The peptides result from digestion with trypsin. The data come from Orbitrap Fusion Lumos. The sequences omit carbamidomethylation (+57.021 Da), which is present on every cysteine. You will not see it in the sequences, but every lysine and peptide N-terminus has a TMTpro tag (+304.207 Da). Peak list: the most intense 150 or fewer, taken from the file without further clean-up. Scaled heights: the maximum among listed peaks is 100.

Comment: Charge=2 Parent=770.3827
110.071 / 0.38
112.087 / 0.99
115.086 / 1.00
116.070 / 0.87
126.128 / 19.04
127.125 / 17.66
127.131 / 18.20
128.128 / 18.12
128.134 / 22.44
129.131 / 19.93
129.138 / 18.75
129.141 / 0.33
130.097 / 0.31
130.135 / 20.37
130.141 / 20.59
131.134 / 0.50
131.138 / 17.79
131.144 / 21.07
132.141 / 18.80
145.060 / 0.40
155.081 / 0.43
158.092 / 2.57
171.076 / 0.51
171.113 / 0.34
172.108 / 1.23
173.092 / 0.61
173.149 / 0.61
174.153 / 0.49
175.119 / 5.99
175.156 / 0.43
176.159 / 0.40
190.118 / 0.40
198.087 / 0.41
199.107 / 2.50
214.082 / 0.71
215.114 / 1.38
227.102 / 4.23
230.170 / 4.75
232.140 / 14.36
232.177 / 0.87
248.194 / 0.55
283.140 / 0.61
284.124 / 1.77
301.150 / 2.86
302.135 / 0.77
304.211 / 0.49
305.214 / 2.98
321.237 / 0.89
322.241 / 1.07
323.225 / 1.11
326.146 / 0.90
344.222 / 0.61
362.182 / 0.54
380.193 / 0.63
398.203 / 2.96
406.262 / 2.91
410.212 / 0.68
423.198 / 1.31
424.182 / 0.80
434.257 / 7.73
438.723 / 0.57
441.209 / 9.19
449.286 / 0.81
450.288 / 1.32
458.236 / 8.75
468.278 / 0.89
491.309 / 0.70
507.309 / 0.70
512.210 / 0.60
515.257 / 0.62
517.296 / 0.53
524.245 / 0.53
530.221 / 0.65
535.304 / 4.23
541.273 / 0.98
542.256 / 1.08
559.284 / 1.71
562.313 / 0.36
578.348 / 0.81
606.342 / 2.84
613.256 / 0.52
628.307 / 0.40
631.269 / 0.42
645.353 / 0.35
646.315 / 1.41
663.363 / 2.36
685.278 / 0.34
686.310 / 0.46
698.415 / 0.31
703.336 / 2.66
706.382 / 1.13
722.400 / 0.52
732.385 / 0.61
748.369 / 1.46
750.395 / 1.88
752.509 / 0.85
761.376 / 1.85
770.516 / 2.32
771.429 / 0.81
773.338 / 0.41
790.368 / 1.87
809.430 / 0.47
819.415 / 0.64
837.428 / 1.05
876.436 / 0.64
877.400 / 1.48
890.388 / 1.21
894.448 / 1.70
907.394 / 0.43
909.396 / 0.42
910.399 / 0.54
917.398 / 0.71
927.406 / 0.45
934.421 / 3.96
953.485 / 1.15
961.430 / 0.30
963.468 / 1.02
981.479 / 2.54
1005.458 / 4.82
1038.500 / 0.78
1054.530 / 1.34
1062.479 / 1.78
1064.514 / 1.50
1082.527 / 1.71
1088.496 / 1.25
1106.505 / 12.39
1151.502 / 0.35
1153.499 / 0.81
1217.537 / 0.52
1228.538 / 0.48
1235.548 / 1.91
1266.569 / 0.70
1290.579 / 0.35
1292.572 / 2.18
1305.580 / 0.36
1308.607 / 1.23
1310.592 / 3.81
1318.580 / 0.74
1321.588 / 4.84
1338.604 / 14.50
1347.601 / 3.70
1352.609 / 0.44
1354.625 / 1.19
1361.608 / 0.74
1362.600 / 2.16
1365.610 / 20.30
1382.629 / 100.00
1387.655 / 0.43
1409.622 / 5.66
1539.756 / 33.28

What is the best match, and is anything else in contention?
ETAGSSGSTPEGR (confidence 99%)

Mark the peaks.
1539.756 parent, 128.134 tag reporter, 131.144 tag reporter, 130.141 tag reporter, 130.135 tag reporter, 129.131 tag reporter, 126.128 tag reporter, 132.141 tag reporter, 129.138 tag reporter, 127.131 tag reporter, 128.128 tag reporter, 131.138 tag reporter, 127.125 tag reporter, 232.140 y2, 1106.505 y12, 441.209 y4-NH3, 458.236 y4, 434.257 b1, 175.119 y1, 1005.458 y11, 535.304 b2, 934.421 y10, 305.214 tag ion, 406.262 a1, 606.342 b3, 703.336 y7, 158.092 y1-NH3, 981.479 b8, 663.363 b4, 750.395 b5, 790.368 y8, 761.376 parent-H2O^2, 284.124 int. PEG, 1082.527 b9, 559.284 y5, 894.448 b7, 1064.514 b9-H2O, 877.400 y9, 646.315 y6, 215.114 y2-NH3, 1054.530 a9, 1088.496 y12-H2O, 953.485 a8, 542.256 y5-NH3, 837.428 b6, 963.468 b8-H2O, 112.087 R-NH3 immonium, 541.273 y5-H2O, 578.348 a3, 917.398 y10-NH3, 507.309 a2, 819.415 b6-H2O, 876.436 b7-H2O, 732.385 b5-H2O, 517.296 b2-H2O, 722.400 a5, 131.134 tag reporter, 809.430 a6, 686.310 y7-NH3, 773.338 y8-NH3, 628.307 y6-H2O, 645.353 b4-H2O, 129.141 tag reporter

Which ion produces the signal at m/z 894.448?
Identity of m/z 894.448: b7 - the first 7 residues (ETAGSSG), charge 1+.